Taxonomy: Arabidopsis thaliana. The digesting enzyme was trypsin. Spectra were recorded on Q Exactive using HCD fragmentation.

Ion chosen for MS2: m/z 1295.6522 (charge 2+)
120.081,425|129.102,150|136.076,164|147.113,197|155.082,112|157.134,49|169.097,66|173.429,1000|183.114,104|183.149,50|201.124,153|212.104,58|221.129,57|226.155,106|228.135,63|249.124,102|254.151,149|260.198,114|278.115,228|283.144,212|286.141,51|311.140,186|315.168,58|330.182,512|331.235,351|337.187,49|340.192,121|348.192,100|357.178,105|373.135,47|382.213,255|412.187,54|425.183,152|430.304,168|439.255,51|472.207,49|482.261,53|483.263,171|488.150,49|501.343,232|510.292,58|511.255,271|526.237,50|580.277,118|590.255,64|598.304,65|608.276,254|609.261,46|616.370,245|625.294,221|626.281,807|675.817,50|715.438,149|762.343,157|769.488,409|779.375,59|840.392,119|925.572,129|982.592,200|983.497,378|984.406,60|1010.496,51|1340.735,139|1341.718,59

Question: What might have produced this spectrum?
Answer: VTFYNPGVQEDPTC[+57.0215]GPIVDAVAIK, probability 99%

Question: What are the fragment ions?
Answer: 626.281 (int(PGVQED)) | 330.182 (b(3)-H2O) | 120.081 (immonium F) | 983.497 (y(19)++) | 331.235 (y(3)) | 511.255 (b(4)) | 608.276 (b(5)-NH3) | 616.370 (y(6)) | 501.343 (y(5)) | 278.115 (int(YN)) | 625.294 (b(5)) | 283.144 (int(FY-CO)) | 982.592 (y(10)) | 147.113 (y(1)) | 311.140 (int(FY)) | 483.263 (a(4)) | 430.304 (y(4)) | 136.076 (immonium Y) | 762.343 (b(7)-NH3) | 201.124 (b(2)) | 425.183 (int(FYN)) | 129.102 (y(1)-H2O) | 254.151 (int(PGV)) | 715.438 (y(7)) | 1340.735 (y(13)) | 925.572 (y(9)) | 260.198 (y(2)) | 155.082 (int(PG)) | 357.178 (int(VQE)) | 183.114 (b(2)-H2O) | 249.124 (int(TF)) | 348.192 (b(3)) | 228.135 (int(VQ)) | 779.375 (b(7)) | 212.104 (int(NP)) | 221.129 (int(TF-CO)) | 412.187 (int(TFY)) | 286.141 (int(VDA)) | 472.207 (int(VQED)) | 373.135 (int(QED))